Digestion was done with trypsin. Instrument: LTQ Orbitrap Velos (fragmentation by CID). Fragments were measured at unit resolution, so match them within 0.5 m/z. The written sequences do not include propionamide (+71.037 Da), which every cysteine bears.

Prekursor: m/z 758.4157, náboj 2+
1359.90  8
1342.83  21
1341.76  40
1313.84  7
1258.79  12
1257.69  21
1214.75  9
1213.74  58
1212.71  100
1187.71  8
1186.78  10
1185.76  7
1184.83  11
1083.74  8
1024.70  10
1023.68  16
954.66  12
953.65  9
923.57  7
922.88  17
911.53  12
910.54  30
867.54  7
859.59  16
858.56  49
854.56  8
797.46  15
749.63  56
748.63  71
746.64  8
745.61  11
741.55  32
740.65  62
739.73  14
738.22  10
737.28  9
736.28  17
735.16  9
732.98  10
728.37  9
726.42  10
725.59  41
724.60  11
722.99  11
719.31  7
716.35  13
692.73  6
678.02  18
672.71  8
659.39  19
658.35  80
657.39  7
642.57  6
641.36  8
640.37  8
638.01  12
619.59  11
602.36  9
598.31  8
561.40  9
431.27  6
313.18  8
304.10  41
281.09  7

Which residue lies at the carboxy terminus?
It is arginine (R).

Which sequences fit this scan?
LQAYLLRPGAEER
Confidence: 99%
Alternatives: nothing close

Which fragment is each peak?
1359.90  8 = none
1342.83  21 = b12 M+1
1341.76  40 = b12
1313.84  7 = a12
1258.79  12 = y11-NH3 M+1
1257.69  21 = y11-NH3
1214.75  9 = none
1213.74  58 = b11 M+1
1212.71  100 = b11
1187.71  8 = none
1186.78  10 = none
1185.76  7 = none
1184.83  11 = none
1083.74  8 = b10
1024.70  10 = none
1023.68  16 = none
954.66  12 = none
953.65  9 = none
923.57  7 = none
922.88  17 = none
911.53  12 = y8-NH3 M+1
910.54  30 = y8-NH3
867.54  7 = none
859.59  16 = b7 M+1
858.56  49 = b7
854.56  8 = none
797.46  15 = y7-NH3
749.63  56 = none
748.63  71 = none
746.64  8 = none
745.61  11 = none
741.55  32 = none
740.65  62 = none
739.73  14 = none
738.22  10 = none
737.28  9 = none
736.28  17 = none
735.16  9 = none
732.98  10 = none
728.37  9 = none
726.42  10 = none
725.59  41 = none
724.60  11 = none
722.99  11 = none
719.31  7 = none
716.35  13 = none
692.73  6 = none
678.02  18 = none
672.71  8 = none
659.39  19 = y6 M+1
658.35  80 = y6
657.39  7 = none
642.57  6 = none
641.36  8 = none
640.37  8 = y6-H2O
638.01  12 = y11 2+
619.59  11 = none
602.36  9 = y10 2+
598.31  8 = none
561.40  9 = a5 or y5
431.27  6 = none
313.18  8 = b3
304.10  41 = y2
281.09  7 = none

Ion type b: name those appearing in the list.
b3, b7, b10, b11 and b12.

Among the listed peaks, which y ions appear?
y2, y6, y10 and y11.

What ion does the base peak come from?
m/z 1212.71 corresponds to b11, i.e. the first 11 residues (LQAYLLRPGAE), charge 1+.